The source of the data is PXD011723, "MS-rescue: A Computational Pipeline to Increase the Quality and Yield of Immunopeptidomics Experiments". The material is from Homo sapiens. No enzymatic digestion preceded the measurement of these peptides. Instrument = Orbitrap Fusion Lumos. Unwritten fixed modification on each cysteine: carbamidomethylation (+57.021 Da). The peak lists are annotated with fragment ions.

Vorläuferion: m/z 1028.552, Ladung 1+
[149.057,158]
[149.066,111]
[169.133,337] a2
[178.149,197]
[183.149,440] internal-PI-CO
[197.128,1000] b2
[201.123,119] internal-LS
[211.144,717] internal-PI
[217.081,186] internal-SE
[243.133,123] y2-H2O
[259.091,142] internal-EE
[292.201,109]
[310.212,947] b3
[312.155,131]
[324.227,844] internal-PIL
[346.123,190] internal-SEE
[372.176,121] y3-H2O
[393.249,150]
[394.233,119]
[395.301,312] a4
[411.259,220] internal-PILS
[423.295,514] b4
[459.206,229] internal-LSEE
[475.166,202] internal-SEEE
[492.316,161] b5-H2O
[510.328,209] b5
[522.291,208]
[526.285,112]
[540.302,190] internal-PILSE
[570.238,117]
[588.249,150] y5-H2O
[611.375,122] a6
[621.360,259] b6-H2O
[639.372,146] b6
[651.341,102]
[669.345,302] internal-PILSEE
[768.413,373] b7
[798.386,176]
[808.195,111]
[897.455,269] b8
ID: VPILSEEEL - 0.99
Mods: none
Molecular formula: C46H77N9O17
Calculated mass: 1027.5437 Da
Backbone bonds with an ion: 7 of 8
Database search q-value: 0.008
Protein's organism: Homo sapiens
Order taken from the database: V1-P2